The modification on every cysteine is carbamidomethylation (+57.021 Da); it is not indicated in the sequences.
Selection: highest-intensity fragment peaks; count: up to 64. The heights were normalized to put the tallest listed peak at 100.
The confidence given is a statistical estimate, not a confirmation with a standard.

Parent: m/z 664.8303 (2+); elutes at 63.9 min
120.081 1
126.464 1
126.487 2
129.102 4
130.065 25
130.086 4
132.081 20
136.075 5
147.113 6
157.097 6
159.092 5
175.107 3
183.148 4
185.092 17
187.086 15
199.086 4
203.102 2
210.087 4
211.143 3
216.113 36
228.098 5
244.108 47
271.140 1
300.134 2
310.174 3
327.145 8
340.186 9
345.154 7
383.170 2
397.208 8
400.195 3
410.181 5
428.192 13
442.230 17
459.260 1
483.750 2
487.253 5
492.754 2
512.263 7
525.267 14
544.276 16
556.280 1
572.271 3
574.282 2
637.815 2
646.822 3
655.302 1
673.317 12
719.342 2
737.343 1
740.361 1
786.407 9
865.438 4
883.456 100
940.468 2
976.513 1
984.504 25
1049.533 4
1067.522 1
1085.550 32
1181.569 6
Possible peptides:
* GWTTPLEFSYK (very strong, 99%)
Elemental formula: C64H89N13O18
Monoisotopic mass: 1327.6449 Da
Mass error: +0.9 ppm
Backbone bonds with an ion: 9 of 10
Protein: Uncharacterized protein (SMACR_03215, A0A8S9A5P8)
Protein's organism: Sordaria macrospora
Precursor neutral mass: 1327.646 Da
Fragment ions: 120.081 [F immonium]; 129.102 [y1-18]; 130.086 [y1-17]; 136.075 [Y immonium]; 147.113 [y1]; 159.092 [W immonium]; 175.107 [internal TT-28]; 183.148 [internal PL-28]; 185.092 [internal TT-18]; 203.102 [internal TT]; 211.143 [internal PL]; 216.113 [a2]; 244.108 [b2]; 310.174 [y2]; 327.145 [b3-18]; 340.186 [internal PLE]; 345.154 [b3]; 397.208 [y3]; 428.192 [b4-18]; 442.230 [y7^2]; 483.750 [y8-18^2]; 487.253 [internal PLEF]; 492.754 [y8^2]; 544.276 [y4]; 574.282 [internal PLEFS]; 655.302 [y5-18]; 673.317 [y5]; 786.407 [y6]; 865.438 [y7-18]; 883.456 [y7]; 984.504 [y8]; 1085.550 [y9]

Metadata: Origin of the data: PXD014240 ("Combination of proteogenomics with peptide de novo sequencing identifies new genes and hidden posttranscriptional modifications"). Biological source: Sordaria macrospora. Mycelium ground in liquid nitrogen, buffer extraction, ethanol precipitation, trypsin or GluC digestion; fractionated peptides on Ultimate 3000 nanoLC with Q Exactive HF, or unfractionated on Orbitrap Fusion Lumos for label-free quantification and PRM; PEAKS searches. Proteolysis was carried out with trypsin.